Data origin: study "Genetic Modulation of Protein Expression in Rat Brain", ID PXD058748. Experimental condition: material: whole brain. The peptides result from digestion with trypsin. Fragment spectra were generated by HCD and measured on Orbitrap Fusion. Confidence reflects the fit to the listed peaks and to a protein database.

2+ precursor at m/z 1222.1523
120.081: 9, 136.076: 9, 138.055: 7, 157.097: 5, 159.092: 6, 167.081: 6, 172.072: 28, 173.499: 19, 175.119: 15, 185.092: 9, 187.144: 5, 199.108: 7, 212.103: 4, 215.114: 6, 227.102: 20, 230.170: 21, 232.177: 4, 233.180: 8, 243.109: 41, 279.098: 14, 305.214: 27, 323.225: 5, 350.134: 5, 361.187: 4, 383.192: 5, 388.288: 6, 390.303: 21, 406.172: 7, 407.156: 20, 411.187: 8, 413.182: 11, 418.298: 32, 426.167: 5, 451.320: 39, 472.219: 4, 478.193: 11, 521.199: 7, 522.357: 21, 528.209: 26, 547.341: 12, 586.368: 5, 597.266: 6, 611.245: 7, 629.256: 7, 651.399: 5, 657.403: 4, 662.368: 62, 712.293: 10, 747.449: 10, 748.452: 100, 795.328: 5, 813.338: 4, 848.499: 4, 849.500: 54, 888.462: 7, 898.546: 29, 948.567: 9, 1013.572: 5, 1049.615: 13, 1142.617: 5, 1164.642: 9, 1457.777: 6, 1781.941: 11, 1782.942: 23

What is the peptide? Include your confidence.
{"(+304.21)-IEDPEVNSIEDIQAGQLLR": 0.99}

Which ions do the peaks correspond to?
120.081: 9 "unknown", 136.076: 9 "unknown", 138.055: 7 "unknown", 157.097: 5 "unknown", 159.092: 6 "unknown", 167.081: 6 "unknown", 172.072: 28 "unknown", 173.499: 19 "unknown", 175.119: 15 "y1", 185.092: 9 "unknown", 187.144: 5 "unknown", 199.108: 7 "unknown", 212.103: 4 "unknown", 215.114: 6 "unknown", 227.102: 20 "unknown", 230.170: 21 "unknown", 232.177: 4 "unknown", 233.180: 8 "unknown", 243.109: 41 "unknown", 279.098: 14 "unknown", 305.214: 27 "tag ion", 323.225: 5 "unknown", 350.134: 5 "unknown", 361.187: 4 "unknown", 383.192: 5 "unknown", 388.288: 6 "unknown", 390.303: 21 "a1", 406.172: 7 "unknown", 407.156: 20 "unknown", 411.187: 8 "unknown", 413.182: 11 "unknown", 418.298: 32 "b1", 426.167: 5 "unknown", 451.320: 39 "unknown", 472.219: 4 "unknown", 478.193: 11 "unknown", 521.199: 7 "unknown", 522.357: 21 "unknown", 528.209: 26 "unknown", 547.341: 12 "b2", 586.368: 5 "y5", 597.266: 6 "unknown", 611.245: 7 "unknown", 629.256: 7 "unknown", 651.399: 5 "unknown", 657.403: 4 "y6", 662.368: 62 "b3", 712.293: 10 "unknown", 747.449: 10 "unknown", 748.452: 100 "unknown", 795.328: 5 "unknown", 813.338: 4 "unknown", 848.499: 4 "unknown", 849.500: 54 "unknown", 888.462: 7 "b5", 898.546: 29 "y8", 948.567: 9 "unknown", 1013.572: 5 "y9", 1049.615: 13 "unknown", 1142.617: 5 "y10", 1164.642: 9 "unknown", 1457.777: 6 "unknown", 1781.941: 11 "y16", 1782.942: 23 "unknown"

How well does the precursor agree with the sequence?
-1.1 ppm, based on a calculated m/z of 1222.1536.

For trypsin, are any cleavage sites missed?
Count: 0.